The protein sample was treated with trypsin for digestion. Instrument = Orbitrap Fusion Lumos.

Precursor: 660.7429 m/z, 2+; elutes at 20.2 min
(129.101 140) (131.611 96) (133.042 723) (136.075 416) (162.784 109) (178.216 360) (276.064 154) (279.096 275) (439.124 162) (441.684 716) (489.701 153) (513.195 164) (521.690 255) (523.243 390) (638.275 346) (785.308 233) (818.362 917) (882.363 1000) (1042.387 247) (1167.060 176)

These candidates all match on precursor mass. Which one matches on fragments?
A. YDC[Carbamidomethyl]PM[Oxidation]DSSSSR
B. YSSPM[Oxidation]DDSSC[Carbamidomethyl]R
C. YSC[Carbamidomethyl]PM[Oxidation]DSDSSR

A, that is, YDC[Carbamidomethyl]PM[Oxidation]DSSSSR.

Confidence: 99%
Matched peaks: y8 882.363 | y8-CH4SO 818.362 | immonium C(cam) 133.042 | y8^2 441.684 | immonium Y 136.075 | y5 523.243 | y6 638.275 | b2 279.096 | y9 1042.387 | y7 785.308 | y9-NH3^2 513.195 | b3 439.124 | internal DC[Carbamidomethyl] 276.064